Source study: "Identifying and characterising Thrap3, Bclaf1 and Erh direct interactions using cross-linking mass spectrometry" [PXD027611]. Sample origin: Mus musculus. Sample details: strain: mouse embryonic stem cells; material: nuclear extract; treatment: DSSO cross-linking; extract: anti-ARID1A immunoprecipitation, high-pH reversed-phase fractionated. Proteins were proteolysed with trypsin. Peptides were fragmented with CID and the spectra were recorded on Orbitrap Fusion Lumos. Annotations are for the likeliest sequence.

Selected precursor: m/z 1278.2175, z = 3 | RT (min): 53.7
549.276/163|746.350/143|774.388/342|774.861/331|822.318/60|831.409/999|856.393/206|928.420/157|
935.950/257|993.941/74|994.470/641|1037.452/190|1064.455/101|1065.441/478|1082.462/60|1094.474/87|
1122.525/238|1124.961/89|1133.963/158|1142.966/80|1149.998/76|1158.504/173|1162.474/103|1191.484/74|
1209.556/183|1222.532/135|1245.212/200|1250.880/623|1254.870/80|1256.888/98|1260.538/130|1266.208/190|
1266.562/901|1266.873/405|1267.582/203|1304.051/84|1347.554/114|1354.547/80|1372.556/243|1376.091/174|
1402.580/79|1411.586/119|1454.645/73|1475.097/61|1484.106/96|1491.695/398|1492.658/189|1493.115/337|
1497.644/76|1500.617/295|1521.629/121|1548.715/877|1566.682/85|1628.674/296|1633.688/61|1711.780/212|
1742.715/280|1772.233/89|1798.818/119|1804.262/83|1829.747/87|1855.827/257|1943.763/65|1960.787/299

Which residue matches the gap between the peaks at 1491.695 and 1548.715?
The separation is 57.020, consistent with glycine (G) at residue mass 57.021.

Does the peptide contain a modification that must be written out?
Yes, it bears oxidation on M7.

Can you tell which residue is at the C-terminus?
R = arginine.

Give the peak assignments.
y5 549.276, y7 +PQ 774.388, y8 +G 831.409, y9 +Y 994.470, y10 +Q 1122.525, y11 +S 1209.556, y14 +PQG 1491.695, y14++ 746.350, y15 +G 1548.715, y15++ 774.861, y16 +Y 1711.780, y16++ 856.393, y17 +S 1798.818, y18 +G 1855.827, y18++ 928.420, y19++ +M 993.941, y20++ +S 1037.452, y21++ +N 1094.474, y22++ +Q 1158.504, y23++ +Q 1222.532, y24++ +Y 1304.051, y26++ +GS 1376.091, y29++ +SGV 1497.644, y35++ 1804.262, b11 1082.462, b22++ 1142.966, b36++ 1829.747, y22-NH3++ 1149.998, b8-NH3 822.318, b11-H2O 1064.455, b11-NH3 1065.441, b14-NH3 1372.556, b15-NH3 1500.617, b16-NH3 1628.674, b17-NH3 1742.715, b19-NH3 1960.787, b22-H2O++ 1133.963, b23-H2O++ 1162.474, b27-NH3++ 1347.554, b28-NH3++ 1411.586, b29-NH3++ 1493.115, b30-NH3++ 1521.629, b32-H2O++ 1633.688, b35-H2O++ 1772.233, precursor-CH4SO+++ 1256.888

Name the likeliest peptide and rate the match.
* QPSGGQM[Oxidation]HSGVGSYQQNSMGSYGPQGSQYGPQGGYPR: secure

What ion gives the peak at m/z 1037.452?
m/z 1037.452 is y20++: the last 20 residues (SMGSYGPQGSQYGPQGGYPR), charge 2+.

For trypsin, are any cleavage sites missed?
None present.